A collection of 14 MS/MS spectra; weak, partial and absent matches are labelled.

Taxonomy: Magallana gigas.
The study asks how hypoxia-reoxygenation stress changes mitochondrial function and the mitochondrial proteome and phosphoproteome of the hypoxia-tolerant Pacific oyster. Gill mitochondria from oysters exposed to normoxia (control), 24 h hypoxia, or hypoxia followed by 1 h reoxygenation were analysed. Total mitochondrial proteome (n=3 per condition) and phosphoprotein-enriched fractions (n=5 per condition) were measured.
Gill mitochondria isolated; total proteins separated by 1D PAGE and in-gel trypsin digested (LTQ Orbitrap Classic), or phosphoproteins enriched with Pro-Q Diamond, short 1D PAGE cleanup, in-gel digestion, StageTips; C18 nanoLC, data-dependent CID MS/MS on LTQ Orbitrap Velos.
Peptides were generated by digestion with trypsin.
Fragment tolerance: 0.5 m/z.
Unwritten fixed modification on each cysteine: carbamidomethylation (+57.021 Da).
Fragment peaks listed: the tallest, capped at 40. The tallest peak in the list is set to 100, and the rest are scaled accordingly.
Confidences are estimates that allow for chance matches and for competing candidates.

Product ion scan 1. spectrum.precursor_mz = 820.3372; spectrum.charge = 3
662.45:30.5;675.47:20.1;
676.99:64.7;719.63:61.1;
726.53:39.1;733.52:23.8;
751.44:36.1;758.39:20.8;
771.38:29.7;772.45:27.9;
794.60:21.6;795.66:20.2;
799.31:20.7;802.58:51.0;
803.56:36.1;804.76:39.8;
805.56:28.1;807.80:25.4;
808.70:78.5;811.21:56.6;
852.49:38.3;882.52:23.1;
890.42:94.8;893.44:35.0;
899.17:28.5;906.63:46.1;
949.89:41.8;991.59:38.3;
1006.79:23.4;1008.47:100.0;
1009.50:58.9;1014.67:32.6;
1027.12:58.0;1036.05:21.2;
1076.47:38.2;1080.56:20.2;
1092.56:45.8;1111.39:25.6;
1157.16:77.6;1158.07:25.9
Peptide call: NADMSEDM[+15.9949]QQDAVDCATTALEK - moderate / NADM[+15.9949]SEDMQQDAVDCATTALEK - very low
Same sequence; the site is what is uncertain.
Labelled peaks (first sequence): 1008.47 is y9, 1157.16 is b21 2+, 676.99 is b12 2+, 1009.50 is y9 isotope, 906.63 is y16 2+, 1092.56 is b20 2+, 949.89 is b17 2+, 726.53 is b13 2+, 893.44 is y8, 1014.67 is y18 2+, 662.45 is y6, 899.17 is b16 2+, 733.52 is y7, 1036.05 is b19 2+

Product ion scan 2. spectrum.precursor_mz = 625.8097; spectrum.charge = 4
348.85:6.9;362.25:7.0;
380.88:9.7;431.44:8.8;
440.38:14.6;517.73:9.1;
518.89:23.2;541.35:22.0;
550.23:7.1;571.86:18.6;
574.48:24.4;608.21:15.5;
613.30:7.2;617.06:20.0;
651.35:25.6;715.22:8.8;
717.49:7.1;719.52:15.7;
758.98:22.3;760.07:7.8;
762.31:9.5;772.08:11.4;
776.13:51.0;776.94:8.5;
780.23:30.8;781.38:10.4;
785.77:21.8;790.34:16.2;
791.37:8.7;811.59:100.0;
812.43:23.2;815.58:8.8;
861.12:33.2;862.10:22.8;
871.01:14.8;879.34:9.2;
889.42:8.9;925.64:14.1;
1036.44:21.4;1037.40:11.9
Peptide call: IRDDLM[+15.9949]PLCHVALAVETCGWK - very high
Labelled peaks: 811.59 is b14 2+, 776.13 is b13 2+, 861.12 is b15 2+, 780.23 is y6, 651.35 is y5, 574.48 is b15 3+, 719.52 is b12 2+, 871.01 is y15 2+, 440.38 is y7 2+, 925.64 is b16 2+, 781.38 is y6 isotope, 380.88 is b6 2+, 762.31 is y6-H2O, 879.34 is y7, 517.73 is b13 3+, 613.30 is b5, 550.23 is y4

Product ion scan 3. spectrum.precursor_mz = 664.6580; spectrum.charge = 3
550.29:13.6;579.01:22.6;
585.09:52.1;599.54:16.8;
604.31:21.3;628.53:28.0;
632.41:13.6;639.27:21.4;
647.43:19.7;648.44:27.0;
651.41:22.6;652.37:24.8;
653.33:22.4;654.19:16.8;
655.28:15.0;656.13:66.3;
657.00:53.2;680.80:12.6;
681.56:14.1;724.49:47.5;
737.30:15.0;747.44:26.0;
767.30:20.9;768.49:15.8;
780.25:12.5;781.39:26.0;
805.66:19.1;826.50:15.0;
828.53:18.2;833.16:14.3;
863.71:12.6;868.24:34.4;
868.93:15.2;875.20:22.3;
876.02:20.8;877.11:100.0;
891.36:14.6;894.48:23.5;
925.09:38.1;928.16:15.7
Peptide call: HEQNIDCGGGYIKLYPK - high
Labelled peaks: 628.53 is y11 2+, 648.44 is y5, 875.20 is b15 2+, 604.31 is b5-H2O, 928.16 is y16 2+, 737.30 is b6, 863.71 is y15 2+

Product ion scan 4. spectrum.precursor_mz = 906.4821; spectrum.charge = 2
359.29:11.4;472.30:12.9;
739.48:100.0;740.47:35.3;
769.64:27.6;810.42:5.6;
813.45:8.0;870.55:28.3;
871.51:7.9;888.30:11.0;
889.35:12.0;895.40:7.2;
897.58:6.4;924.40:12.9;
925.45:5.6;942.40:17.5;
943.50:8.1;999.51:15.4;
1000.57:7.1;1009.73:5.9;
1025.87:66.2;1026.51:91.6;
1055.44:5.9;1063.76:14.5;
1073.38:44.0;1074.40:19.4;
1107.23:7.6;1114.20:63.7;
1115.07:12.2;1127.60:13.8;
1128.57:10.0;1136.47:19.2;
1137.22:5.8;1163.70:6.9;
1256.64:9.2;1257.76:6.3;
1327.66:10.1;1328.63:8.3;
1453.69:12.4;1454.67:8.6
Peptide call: EIEIAEQEMPGLIALR - very high
Labelled peaks: 739.48 is y7, 1073.38 is b9, 740.47 is y7 isotope, 870.55 is y8, 1074.40 is b9 isotope, 942.40 is b8, 999.51 is y9, 1127.60 is y10, 472.30 is y4, 924.40 is b8-H2O, 1453.69 is b13, 359.29 is y3, 1327.66 is y12, 1128.57 is y10 isotope, 1256.64 is y11, 1454.67 is b13 isotope, 1328.63 is y12 isotope, 943.50 is b8 isotope, 813.45 is b7, 871.51 is y8 isotope, 1000.57 is y9 isotope, 897.58 is parent-H2O 2+, 1257.76 is y11 isotope, 1055.44 is b9-H2O

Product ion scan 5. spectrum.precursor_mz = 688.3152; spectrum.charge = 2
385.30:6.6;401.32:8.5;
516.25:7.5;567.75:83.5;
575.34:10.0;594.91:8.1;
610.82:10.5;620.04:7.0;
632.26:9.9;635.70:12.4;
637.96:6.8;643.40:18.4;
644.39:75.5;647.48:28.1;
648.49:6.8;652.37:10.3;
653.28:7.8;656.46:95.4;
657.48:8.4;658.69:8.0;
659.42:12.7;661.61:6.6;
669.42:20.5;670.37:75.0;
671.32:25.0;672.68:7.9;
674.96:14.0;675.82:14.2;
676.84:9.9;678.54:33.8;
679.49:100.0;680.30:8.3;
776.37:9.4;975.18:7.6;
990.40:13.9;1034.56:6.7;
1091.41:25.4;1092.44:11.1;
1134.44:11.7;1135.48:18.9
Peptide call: HM[+15.9949]TSGNTDDILR - very high
Labelled peaks: 679.49 is parent-H2O 2+, 644.39 is b6, 1091.41 is y10, 990.40 is y9, 1092.44 is y10 isotope, 401.32 is y3, 975.18 is b9, 516.25 is y4, 620.04 is y11 2+

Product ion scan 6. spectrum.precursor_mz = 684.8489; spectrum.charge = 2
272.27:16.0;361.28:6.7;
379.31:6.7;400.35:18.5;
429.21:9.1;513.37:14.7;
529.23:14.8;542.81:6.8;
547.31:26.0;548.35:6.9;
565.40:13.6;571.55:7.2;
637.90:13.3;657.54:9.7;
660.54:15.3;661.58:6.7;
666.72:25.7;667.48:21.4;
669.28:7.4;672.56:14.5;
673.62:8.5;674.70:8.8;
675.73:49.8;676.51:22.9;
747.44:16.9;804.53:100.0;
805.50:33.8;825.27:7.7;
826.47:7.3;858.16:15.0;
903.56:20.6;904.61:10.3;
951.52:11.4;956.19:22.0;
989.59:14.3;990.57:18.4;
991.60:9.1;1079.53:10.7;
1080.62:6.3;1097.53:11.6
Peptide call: YGGTSVGSFIQPR - very high
Labelled peaks: 804.53 is y7, 675.73 is parent-H2O 2+, 805.50 is y7 isotope, 547.31 is b6-H2O, 903.56 is y8, 400.35 is y3, 990.57 is y9, 747.44 is y6, 272.27 is y2, 660.54 is y5, 513.37 is y4, 565.40 is b6, 1097.53 is b11, 951.52 is b10-H2O, 1079.53 is b11-H2O, 904.61 is y8 isotope, 991.60 is y9 isotope, 361.28 is b4-H2O, 661.58 is y5 isotope, 379.31 is b4

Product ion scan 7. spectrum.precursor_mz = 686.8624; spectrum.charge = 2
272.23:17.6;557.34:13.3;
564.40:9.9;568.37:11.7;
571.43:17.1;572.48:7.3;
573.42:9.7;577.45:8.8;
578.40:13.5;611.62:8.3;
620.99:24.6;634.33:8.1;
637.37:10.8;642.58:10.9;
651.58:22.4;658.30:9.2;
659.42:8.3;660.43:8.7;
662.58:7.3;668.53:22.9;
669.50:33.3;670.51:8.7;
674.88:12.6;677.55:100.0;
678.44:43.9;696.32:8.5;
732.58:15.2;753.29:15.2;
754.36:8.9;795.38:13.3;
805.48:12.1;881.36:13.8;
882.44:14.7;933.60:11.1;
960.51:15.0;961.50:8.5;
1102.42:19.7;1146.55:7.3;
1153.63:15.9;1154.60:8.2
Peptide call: LTHILVQQGYSN - very high
Labelled peaks: 677.55 is b6, 620.99 is b11 2+, 1153.63 is b10, 578.40 is b5, 795.38 is y7, 805.48 is b7, 933.60 is b8, 577.45 is b10 2+, 696.32 is y6, 1154.60 is b10 isotope

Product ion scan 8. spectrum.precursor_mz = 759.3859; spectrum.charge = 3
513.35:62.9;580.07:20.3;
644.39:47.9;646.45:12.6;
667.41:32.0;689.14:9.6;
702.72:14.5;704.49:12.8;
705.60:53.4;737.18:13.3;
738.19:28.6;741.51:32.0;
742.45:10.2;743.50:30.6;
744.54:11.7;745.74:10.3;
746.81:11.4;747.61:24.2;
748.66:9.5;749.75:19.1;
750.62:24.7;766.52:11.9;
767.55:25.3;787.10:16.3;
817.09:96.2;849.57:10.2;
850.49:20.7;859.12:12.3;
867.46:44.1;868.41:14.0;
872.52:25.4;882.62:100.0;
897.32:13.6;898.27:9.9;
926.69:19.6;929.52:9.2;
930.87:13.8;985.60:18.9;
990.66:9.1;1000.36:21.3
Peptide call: SGCTNIAYPDLVIEVMPAGLR - high
Labelled peaks: 882.62 is b16 2+, 817.09 is b15 2+, 513.35 is y5, 705.60 is y13 2+, 644.39 is y6, 867.46 is b8, 743.50 is y7, 872.52 is y8, 767.55 is b14 2+, 985.60 is y9, 787.10 is y14 2+, 868.41 is b8 isotope, 704.49 is b7, 646.45 is b12 2+, 744.54 is y7 isotope

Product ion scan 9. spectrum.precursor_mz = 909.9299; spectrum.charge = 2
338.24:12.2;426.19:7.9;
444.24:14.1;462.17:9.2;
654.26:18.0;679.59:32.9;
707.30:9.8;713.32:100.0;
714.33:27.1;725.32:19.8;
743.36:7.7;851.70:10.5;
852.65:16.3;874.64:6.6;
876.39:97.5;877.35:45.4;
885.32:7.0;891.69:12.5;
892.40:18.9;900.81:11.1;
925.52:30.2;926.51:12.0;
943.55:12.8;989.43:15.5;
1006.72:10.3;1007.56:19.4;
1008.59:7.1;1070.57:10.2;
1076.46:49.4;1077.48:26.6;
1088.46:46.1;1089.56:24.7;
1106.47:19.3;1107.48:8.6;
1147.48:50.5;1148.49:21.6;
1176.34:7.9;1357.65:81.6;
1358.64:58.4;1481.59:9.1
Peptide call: STDGTPIASIYPYDYR - high
Labelled peaks: 713.32 is y5, 876.39 is y6, 1357.65 is y11, 1358.64 is y11 isotope, 1147.48 is y9, 1076.46 is y8, 1088.46 is b11-H2O, 877.35 is y6 isotope, 679.59 is y11 2+, 925.52 is b10-H2O, 714.33 is y5 isotope, 1077.48 is y8 isotope, 1089.56 is b11-H2O isotope, 1148.49 is y9 isotope, 725.32 is b8-H2O, 1106.47 is b11, 654.26 is b7-H2O, 989.43 is y7, 444.24 is b5-H2O, 943.55 is b10, 338.24 is y2, 926.51 is b10-H2O isotope, 900.81 is parent-H2O 2+, 462.17 is b5, 1481.59 is b14, 1107.48 is b11 isotope, 743.36 is b8

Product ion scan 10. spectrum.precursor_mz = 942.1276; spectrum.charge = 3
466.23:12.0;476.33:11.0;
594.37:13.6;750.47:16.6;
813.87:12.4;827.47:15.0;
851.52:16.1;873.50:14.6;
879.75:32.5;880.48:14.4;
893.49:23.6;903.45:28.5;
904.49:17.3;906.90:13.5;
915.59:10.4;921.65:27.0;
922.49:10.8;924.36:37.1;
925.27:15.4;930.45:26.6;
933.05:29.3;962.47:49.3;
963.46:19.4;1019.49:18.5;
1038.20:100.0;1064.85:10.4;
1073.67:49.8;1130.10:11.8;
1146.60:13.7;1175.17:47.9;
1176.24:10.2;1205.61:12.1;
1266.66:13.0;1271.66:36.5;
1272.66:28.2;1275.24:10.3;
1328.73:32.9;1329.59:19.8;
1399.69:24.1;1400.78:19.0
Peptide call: ISDYSIAPLYSGDFYLSNDNISITR - high
Labelled peaks: 1038.20 is y18 2+, 1073.67 is y19 2+, 1175.17 is b21 2+, 933.05 is y16 2+, 903.45 is b16 2+, 1019.49 is y9, 750.47 is b7, 851.52 is y15 2+, 1130.10 is y20 2+, 476.33 is y4, 1275.24 is b23 2+

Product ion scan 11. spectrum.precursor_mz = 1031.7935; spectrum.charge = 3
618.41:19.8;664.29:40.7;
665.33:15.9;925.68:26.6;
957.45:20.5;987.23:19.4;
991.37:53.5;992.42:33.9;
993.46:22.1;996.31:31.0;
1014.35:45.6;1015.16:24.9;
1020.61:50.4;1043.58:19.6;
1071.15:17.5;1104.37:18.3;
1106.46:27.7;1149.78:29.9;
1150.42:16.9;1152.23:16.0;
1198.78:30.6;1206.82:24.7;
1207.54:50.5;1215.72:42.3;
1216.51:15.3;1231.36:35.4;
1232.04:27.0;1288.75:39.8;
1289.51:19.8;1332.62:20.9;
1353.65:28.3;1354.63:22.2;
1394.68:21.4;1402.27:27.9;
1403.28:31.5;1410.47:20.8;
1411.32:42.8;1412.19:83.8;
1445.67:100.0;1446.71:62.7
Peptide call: QNLNYHCPTEFDEINNINNVYNDPR - high
Labelled peaks: 1445.67 is y12, 1446.71 is y12 isotope, 991.37 is y8, 1215.72 is b20 2+, 664.29 is y5, 1231.36 is y20 2+, 992.42 is y8 isotope, 1332.62 is y11, 1104.37 is y9, 665.33 is y5 isotope

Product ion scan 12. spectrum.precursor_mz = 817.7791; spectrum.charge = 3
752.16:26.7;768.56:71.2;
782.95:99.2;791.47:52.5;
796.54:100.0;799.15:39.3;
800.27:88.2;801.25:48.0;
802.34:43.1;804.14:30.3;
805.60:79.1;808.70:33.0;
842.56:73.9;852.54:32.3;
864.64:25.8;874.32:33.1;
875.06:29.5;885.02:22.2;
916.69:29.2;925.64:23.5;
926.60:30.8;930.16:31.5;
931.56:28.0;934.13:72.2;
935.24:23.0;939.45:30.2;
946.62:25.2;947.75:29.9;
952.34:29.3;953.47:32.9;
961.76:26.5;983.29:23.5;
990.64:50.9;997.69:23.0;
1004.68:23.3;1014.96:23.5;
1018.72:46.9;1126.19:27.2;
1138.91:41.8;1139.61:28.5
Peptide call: HVNNGLFVALVQNNYPAALAGLR - high
Labelled peaks: 842.56 is b15 2+, 768.56 is y8, 1018.72 is b19 2+, 926.60 is b17 2+, 952.34 is b9, 931.56 is y9

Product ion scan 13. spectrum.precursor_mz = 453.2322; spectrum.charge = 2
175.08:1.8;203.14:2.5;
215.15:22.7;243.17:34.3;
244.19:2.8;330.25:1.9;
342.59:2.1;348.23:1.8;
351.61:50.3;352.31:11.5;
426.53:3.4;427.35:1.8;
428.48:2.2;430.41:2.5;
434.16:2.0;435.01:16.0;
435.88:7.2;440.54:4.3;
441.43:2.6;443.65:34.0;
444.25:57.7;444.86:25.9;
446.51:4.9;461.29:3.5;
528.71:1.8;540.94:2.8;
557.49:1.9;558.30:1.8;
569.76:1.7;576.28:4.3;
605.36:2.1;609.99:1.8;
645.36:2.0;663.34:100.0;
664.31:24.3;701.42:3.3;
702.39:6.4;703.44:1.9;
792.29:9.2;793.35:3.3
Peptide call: IESDLSNK - very high
Labelled peaks: 663.34 is y6, 444.25 is parent-H2O 2+, 243.17 is b2, 664.31 is y6 isotope, 215.15 is a2, 792.29 is y7, 576.28 is y5, 461.29 is y4, 793.35 is y7 isotope, 348.23 is y3

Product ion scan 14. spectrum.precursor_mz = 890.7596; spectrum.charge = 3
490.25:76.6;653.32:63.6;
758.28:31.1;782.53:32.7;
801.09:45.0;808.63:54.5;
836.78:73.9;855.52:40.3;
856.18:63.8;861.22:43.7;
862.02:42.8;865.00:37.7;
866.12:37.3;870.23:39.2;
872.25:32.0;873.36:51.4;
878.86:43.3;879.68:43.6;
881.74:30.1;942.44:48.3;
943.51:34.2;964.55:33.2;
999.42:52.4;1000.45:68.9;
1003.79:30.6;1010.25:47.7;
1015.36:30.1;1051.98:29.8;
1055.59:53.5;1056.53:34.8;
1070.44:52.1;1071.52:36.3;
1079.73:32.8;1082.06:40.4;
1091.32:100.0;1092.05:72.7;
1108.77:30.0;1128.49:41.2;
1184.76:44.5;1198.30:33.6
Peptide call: VIEINPYLLGTMAGGAADCAYWER - high
Labelled peaks: 1091.32 is b21 2+, 490.25 is y3, 836.78 is b17 2+, 653.32 is y4, 808.63 is y15 2+, 1055.59 is b9, 999.42 is y7, 1070.44 is y8, 942.44 is b8, 801.09 is b16 2+, 865.00 is y16 2+, 1071.52 is y8 isotope, 1056.53 is b9 isotope, 943.51 is b8 isotope, 1108.77 is y20 2+